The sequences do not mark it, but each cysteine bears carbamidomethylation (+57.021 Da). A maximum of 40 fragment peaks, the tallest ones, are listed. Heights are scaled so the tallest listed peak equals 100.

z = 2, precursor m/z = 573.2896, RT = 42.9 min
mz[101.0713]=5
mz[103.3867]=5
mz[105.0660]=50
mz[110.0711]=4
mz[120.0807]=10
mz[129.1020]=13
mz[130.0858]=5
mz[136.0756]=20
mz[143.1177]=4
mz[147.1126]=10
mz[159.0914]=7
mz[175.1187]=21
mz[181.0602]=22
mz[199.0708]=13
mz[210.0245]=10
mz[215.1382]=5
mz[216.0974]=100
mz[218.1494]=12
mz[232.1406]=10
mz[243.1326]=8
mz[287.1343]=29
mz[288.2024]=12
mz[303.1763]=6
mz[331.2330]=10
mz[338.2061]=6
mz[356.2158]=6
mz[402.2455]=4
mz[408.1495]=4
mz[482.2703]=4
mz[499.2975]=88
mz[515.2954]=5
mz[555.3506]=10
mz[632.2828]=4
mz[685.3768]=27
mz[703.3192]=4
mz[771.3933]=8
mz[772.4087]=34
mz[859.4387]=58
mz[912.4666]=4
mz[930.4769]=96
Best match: SQASSWPVAGR
Reliability: confident, 99%
Formula: C49H76N16O16; Error: +1.9 ppm; Cleavages seen: 9 of 10; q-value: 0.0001; Protein match: Exocyst complex component Sec3 PIP2-binding N-terminal domain-containing protein (AXG93_1409s1160, A0A176WIH2); Residues: 37-47; Protein's organism: Marchantia polymorpha; Precursor neutral mass: 1144.565 Da; Order not fixed by the main ion series: S1-Q2
Ion assignments: 175.1187 (y1 +R); 232.1406 (y2 +G); 303.1763 (y3 +A); 402.2455 (y4 +V); 499.2975 (y5 +P); 685.3768 (y6 +W); 772.4087 (y7 +S); 859.4387 (y8 +S); 930.4769 (y9 +A); 216.0974 (b2 +SQ); 287.1343 (b3 +A); 482.2703 (y5-17); 912.4666 (y9-18); 199.0708 (b2-17); 101.0713 (imm. Q); 159.0914 (imm. W)

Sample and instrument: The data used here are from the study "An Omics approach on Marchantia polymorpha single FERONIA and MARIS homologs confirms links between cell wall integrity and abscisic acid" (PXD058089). The sample analysed here came from Marchantia polymorpha. Recorded for this sample: run type: fraction series; material: thallus with rhizoids; pooled conditions: Tak-1, Tak-2, Mpfer-1, Mpmri-1; extract: strong cation exchange fractionation; fraction: SCX fraction 7. Proteolysis was carried out with trypsin. The instrument in this experiment was Q Exactive Plus; ions were fragmented by HCD.